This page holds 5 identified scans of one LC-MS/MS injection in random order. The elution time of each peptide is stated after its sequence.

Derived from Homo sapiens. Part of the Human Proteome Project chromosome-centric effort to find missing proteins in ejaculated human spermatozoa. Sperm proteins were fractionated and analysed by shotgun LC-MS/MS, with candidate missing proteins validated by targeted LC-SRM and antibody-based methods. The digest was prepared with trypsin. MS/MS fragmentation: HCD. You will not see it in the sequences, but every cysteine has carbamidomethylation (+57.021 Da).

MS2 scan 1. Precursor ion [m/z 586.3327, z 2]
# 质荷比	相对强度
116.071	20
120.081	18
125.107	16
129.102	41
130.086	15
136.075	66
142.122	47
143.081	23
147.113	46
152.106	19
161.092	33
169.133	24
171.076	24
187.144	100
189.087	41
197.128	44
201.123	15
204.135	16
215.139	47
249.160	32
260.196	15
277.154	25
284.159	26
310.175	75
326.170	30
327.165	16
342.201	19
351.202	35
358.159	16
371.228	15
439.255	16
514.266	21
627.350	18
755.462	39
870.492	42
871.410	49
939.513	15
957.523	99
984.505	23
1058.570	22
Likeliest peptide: LTSN(deam)GLPVELK
Reliability: very strong, 99%
Peak assignments:
  147.113 y1
  260.196 y2
  755.462 y7
  870.492 y8
  957.523 y9
  1058.570 y10
  215.139 b2
  129.102 y1-H2O
  130.086 y1-NH3
  371.228 y3-H2O
  939.513 y9-H2O
  197.128 b2-H2O
  284.159 b3-H2O
  187.144 a2
  161.092 int TS-CO
  171.076 int TS-H2O
  189.087 int TS
  326.170 int PVE
  342.201 int VEL
  439.255 int LPVE
Retention time: 81.1 min

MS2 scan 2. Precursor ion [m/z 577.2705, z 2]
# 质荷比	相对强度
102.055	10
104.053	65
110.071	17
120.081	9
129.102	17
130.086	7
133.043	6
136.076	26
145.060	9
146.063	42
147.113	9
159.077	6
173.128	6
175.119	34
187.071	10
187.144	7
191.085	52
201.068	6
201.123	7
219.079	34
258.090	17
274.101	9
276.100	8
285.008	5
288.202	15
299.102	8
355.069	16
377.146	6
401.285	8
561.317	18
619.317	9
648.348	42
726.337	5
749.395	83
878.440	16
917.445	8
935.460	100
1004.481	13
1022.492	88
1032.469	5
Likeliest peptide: MSGETSCILR
Reliability: very strong, 99%
Peak assignments:
  175.119 y1
  288.202 y2
  401.285 y3
  561.317 y4
  648.348 y5
  749.395 y6
  878.440 y7
  935.460 y8
  1022.492 y9
  219.079 b2
  276.100 b3
  917.445 y8-H2O
  1004.481 y9-H2O
  201.068 b2-H2O
  258.090 b3-H2O
  191.085 a2
  145.060 int SG
  159.077 int GE-CO
  187.071 int GE
  274.101 int SGE
  102.055 Imm-E
  104.053 Imm-M
  133.043 Imm-C(cam)
Retention time: 53.7 min

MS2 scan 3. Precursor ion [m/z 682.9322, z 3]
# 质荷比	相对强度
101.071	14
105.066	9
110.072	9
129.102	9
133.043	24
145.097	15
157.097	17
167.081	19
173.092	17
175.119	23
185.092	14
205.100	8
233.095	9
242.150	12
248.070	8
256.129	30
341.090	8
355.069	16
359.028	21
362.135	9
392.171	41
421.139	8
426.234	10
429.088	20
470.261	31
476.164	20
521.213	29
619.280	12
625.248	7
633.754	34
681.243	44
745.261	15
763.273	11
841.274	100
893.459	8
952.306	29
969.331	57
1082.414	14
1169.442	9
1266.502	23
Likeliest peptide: ATTMESCPSLQCCEGCR
Reliability: very strong, 99%
Peak assignments:
  175.119 y1
  392.171 y3
  521.213 y4
  681.243 y5
  841.274 y6
  421.139 y6++
  969.331 y7
  1082.414 y8
  1169.442 y9
  1266.502 y10
  633.754 y10++
  173.092 b2
  952.306 y7-NH3
  476.164 y7-H2O++
  256.129 b3-H2O
  763.273 b7-H2O
  145.097 a2
  157.097 int PS-CO
  167.081 int PS-H2O
  185.092 int PS
  205.100 int TM-CO
  233.095 int TM
  242.150 int LQ
  248.070 int SC
  362.135 int TME
  426.234 int PSLQ
  101.071 Imm-Q
  133.043 Imm-C(cam)
Retention time: 52.2 min

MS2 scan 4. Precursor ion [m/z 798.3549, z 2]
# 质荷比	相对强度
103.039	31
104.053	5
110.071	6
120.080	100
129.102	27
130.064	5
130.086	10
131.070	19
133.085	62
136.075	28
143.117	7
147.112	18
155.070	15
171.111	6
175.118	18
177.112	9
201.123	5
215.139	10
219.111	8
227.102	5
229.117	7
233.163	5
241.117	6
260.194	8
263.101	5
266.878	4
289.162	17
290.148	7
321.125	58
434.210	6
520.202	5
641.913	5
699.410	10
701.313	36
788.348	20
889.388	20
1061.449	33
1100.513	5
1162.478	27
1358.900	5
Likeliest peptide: (ac)-MFLTGDTSPAEDNR
Reliability: very strong, 99%
Peak assignments:
  175.118 y1
  289.162 y2
  701.313 y6
  788.348 y7
  889.388 y8
  1061.449 y10
  1162.478 y11
  321.125 b2
  434.210 b3
  215.139 int LT
  104.053 Imm-M
  120.080 Imm-F
Retention time: 97.2 min

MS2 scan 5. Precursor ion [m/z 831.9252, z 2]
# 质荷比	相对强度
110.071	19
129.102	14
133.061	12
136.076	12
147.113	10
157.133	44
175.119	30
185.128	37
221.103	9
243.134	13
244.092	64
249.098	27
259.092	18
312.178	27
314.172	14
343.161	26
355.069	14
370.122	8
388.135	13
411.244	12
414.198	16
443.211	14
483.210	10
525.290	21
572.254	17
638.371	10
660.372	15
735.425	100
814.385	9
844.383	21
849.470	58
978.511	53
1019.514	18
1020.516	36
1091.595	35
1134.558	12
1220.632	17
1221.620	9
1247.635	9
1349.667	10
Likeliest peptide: ALEEELENPLNVHR
Reliability: very strong, 99%
Peak assignments:
  175.119 y1
  312.178 y2
  411.244 y3
  525.290 y4
  638.371 y5
  735.425 y6
  849.470 y7
  978.511 y8
  1091.595 y9
  1220.632 y10
  1349.667 y11
  185.128 b2
  314.172 b3
  443.211 b4
  572.254 b5
  814.385 b7
  157.133 a2
  243.134 int LE
  244.092 int EN
  259.092 int EE
  370.122 int EEE-H2O
  388.135 int EEE
  110.071 Imm-H
Retention time: 83.9 min